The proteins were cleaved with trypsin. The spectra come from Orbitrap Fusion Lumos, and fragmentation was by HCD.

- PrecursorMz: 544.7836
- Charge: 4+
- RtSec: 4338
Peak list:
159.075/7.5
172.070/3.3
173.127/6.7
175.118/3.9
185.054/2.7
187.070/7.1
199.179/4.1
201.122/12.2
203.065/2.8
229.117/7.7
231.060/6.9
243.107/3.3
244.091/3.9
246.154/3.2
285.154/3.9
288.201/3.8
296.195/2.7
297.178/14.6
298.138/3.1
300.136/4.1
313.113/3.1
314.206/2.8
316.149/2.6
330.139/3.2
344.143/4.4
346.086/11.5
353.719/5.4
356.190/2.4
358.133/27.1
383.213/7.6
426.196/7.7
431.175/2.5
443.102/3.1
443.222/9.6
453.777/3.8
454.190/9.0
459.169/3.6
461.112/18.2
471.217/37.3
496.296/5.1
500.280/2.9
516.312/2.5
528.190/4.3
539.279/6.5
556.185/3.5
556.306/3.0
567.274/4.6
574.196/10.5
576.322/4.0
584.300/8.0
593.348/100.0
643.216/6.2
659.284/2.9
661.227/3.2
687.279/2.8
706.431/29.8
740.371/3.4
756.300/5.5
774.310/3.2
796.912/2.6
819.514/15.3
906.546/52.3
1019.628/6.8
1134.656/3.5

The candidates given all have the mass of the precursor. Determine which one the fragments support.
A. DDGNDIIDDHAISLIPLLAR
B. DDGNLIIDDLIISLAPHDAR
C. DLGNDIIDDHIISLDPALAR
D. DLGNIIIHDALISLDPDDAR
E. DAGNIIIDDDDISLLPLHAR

Best fit: E
Ion types: b and y; matched: 4 for A, 3 for B, 3 for C, 3 for D and 20 for E.

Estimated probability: 0.99
Peak assignments:
159.075,a2
172.070,internal-GN
173.127,internal-IS-CO
175.118,y1
187.070,b2
201.122,internal-IS
203.065,internal-DD-CO
229.117,internal-ID
231.060,internal-DD
243.107,internal-AGN
244.091,b3
246.154,y2
285.154,internal-GNI
296.195,internal-ISL-H2O
297.178,y5 2+
298.138,internal-DIS-H2O
314.206,internal-ISL
316.149,internal-DIS
330.139,a4
344.143,internal-IDD
346.086,internal-DDD
353.719,y6 2+
356.190,internal-AGNI
358.133,b4
383.213,y3
431.175,internal-DDIS
443.222,a5
453.777,y8 2+
454.190,b5-NH3
459.169,internal-IDDD
461.112,internal-DDDD
471.217,b5
496.296,y4
556.306,a6
567.274,b6-NH3
576.322,y5-NH3
584.300,b6
593.348,y5
706.431,y6
740.371,y13 2+
796.912,y14 2+
819.514,y7
906.546,y8
1019.628,y9
1134.656,y10